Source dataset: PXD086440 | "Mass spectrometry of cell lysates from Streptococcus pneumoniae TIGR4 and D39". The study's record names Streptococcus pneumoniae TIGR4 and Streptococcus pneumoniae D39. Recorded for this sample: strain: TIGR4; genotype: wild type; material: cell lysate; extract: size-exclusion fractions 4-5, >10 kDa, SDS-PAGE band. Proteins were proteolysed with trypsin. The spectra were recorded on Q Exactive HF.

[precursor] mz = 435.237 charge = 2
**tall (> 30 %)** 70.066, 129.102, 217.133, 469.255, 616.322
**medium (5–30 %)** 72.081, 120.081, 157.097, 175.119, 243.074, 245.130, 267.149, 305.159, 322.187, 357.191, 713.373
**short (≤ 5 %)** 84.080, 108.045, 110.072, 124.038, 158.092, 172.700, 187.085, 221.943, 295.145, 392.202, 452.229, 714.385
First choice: GVPFFFR, probability 0.99
Modifications: none
Calculated monoisotopic mass: 868.4596 Da
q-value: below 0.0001
Organism: Streptococcus pneumoniae
Observed mass: 868.459 Da
Order not shown by the fragments: G1-V2
Explained peaks: 70.066 (Imm-P); 72.081 (Imm-V); 120.081 (Imm-F); 129.102 (a2); 157.097 (b2); 158.092 (y1-NH3); 175.119 (y1); 217.133 (PF-CO internal); 245.130 (PF internal); 267.149 (FF-CO internal); 295.145 (FF internal); 305.159 (y2-NH3); 322.187 (y2); 357.191 (y5++); 452.229 (y3-NH3); 469.255 (y3); 616.322 (y4); 713.373 (y5)